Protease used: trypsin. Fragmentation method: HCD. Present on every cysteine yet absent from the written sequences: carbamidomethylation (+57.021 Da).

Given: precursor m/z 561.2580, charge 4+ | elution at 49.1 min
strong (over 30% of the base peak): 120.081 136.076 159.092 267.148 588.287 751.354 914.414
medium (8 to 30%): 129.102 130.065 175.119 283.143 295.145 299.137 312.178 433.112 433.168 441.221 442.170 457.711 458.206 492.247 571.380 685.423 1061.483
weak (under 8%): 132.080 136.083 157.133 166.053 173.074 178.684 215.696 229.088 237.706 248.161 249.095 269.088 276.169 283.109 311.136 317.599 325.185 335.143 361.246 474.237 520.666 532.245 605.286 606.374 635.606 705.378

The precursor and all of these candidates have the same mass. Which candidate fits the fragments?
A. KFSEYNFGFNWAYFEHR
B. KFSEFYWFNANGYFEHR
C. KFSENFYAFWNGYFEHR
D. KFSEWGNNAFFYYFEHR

KFSEWGNNAFFYYFEHR, option D. Count the b and y ions that match: 7 for A, 7 for B, 7 for C and 10 for D.

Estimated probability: 99%
Ions assigned: 120.081 [imm F]; 751.354 [y5]; 914.414 [y6]; 136.076 [imm Y]; 588.287 [y4]; 267.148 [internal-FF-CO]; 159.092 [imm W]; 312.178 [y2]; 283.143 [internal-FY-CO]; 175.119 [y1]; 1061.483 [y7]; 441.221 [y3]; 492.247 [b4]; 457.711 [y6 2+]; 458.206 [internal-FFY]; 295.145 [internal-FF]; 276.169 [b2]; 474.237 [b4-H2O]; 311.136 [internal-FY]